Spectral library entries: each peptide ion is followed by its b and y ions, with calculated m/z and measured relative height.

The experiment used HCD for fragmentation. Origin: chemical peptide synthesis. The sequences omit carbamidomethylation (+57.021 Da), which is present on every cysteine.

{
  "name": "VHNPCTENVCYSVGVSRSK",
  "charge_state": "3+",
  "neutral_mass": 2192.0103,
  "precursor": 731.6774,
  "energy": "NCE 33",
  "x": [147.113,234.145,237.135,317.188,351.178,366.722,390.246,410.238,476.701,477.278,491.769,526.235,571.785,576.346,606.250,608.261,621.319,633.368,709.309,732.436,793.386,819.468,838.351,873.401,921.927,952.394,978.949,982.532,1051.463,1142.562,1211.493,1241.631,1355.674,1484.716,1585.764],
  "intensity": [3,4,100,5,55,6,4,5,12,21,5,16,8,13,1,8,1,98,4,27,4,70,12,8,62,32,29,48,26,42,8,6,6,3,4],
  "ion": ["y1+","y2+","b2+","y6++","b3+","y7++","y3+","y8++","b8++","y4+","y9++","b9++","y10++","y5+","b10++","b5+","y11++","y6+","b6+","y7+","y14++","y8+","b7+","y15++","y16++","b8+","y17++","y9+","b9+","y10+","b10+","y11+","y12+","y13+","y14+"]
}

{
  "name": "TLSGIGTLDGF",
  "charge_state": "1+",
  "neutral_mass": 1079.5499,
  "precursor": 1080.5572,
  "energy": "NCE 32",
  "x": [166.086,215.139,223.108,338.135,359.193,451.219,472.277,529.298,609.288,866.425],
  "intensity": [21,100,19,51,99,26,46,50,41,23],
  "ion": ["y1+","b2+","y2+","y3+","b4+","y4+","b5+","b6+","y6+","y9+"]
}

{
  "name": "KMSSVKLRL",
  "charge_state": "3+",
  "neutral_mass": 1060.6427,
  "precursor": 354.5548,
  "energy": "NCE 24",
  "x": [265.195,288.203,314.729,358.245,401.287,401.761,434.207,467.281,529.382,533.275,628.450,715.482,802.515],
  "intensity": [6,6,2,6,39,30,5,100,27,4,2,5,6],
  "ion": ["y4++","y2+","y5++","y6++","y3+","y7++","b4+","y8++","y4+","b5+","y5+","y6+","y7+"]
}

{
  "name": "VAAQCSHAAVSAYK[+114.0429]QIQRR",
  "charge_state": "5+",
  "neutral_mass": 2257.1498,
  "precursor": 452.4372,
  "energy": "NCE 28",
  "x": [171.113,175.119,242.150,350.714,369.212,448.706,471.783,498.240,547.969,553.315,576.980,588.833,630.323,632.349,673.010,681.884,696.689,717.402,752.921,821.450,864.966,896.404,944.982],
  "intensity": [35,5,5,6,7,11,25,5,16,39,11,22,100,61,13,27,30,44,42,17,15,7,8],
  "ion": ["b2+","y1+","b3+","y5++","y7+++","b9++","y6++","b10++","y13+++","y7++","y14+++","y8++","y15+++","y9++","y16+++","y10++","y17+++","y11++","y12++","y13++","y14++","b9+","y15++"]
}